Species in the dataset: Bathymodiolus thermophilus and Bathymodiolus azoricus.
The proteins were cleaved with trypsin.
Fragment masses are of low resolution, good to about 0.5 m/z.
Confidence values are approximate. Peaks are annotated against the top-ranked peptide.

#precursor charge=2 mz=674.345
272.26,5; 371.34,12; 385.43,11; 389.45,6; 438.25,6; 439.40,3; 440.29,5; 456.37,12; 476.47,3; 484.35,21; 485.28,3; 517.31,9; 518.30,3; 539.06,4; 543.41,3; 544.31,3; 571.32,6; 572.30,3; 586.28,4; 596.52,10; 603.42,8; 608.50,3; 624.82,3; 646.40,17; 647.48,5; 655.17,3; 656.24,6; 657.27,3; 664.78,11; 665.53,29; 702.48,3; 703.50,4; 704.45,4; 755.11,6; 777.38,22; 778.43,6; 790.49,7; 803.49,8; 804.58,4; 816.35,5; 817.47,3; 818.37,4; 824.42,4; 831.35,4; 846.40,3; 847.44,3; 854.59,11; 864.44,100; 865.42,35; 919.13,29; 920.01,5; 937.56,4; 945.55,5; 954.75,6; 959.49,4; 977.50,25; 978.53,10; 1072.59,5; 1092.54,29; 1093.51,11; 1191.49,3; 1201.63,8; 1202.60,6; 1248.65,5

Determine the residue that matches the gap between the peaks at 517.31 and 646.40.
The gap is 129.09, which matches glutamate (E), residue mass 129.04.

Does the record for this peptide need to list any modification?
Nope.

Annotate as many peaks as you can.
b4 or y3-H2O at 371.34, a5 at 456.37, b5 at 484.35, b5 iso1 at 485.28, y4 at 517.31, y4 iso1 at 518.30, b6 at 571.32, b6 iso1 at 572.30, y10++ at 596.52, y11++ at 624.82, y5 at 646.40, y5 iso1 at 647.48, prec-H2O++ at 665.53, b7 at 702.48, y6 at 777.38, y6 iso1 at 778.43, b8 at 831.35, y7-H2O at 846.40, y7 at 864.44, y7 iso1 at 865.42, y8 at 977.50, y8 iso1 at 978.53, b10 at 1072.59, y9 at 1092.54, y9 iso1 at 1093.51, b11 at 1201.63, b11 iso1 at 1202.60, y11 at 1248.65

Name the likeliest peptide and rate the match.
VGVDISMEQLEK
Probability: 0.99

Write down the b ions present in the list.
b5, b6, b7, b8, b10 and b11.